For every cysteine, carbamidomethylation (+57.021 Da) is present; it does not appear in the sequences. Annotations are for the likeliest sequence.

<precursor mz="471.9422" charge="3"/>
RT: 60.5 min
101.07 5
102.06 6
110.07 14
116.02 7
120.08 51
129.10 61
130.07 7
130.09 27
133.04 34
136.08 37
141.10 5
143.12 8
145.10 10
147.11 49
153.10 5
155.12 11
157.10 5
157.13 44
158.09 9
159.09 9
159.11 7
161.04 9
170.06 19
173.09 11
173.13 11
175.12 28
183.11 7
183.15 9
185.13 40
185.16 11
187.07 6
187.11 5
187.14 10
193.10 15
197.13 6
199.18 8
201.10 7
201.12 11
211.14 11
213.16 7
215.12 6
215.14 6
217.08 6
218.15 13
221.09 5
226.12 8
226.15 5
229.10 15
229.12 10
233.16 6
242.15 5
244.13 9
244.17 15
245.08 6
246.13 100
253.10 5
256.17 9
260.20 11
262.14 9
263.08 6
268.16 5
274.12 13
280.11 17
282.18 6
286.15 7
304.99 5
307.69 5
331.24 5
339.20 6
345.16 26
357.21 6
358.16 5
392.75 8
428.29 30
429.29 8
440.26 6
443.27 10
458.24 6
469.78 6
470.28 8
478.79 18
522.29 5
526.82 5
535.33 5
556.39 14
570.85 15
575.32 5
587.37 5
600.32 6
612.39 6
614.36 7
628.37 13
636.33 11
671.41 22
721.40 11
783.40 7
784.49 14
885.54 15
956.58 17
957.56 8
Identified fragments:
y1 +K: 147.11
y2 +A: 218.15
y3 +L: 331.24
y4 +P: 428.29
y5 +K: 556.39
y6 +D: 671.41
y7 +I: 784.49
y7^2: 392.75
y8 +T: 885.54
y8^2: 443.27
y9 +A: 956.58
y9^2: 478.79
y10^2 +L: 535.33
y11^2 +A: 570.85
b2 +CL: 274.12
b3 +A: 345.16
b4 +L: 458.24
y1-18: 129.10
y1-17: 130.09
y2-17: 201.12
y9-17^2: 470.28
y10-17^2: 526.82
a1: 133.04
a2: 246.13
int(ALA): 256.17
int(PLA): 282.18
int(IDK): 357.21
Matches:
* CLALATIDKPLAK | high, 99%
Modifications: only the fixed ones | Calculated mass: 1412.8061 Da | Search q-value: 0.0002 | Neutral mass: 1412.805 Da

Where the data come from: Peptides were generated by digestion with trypsin. The fragmentation method was HCD, and the measurements were made on Q Exactive HF-X.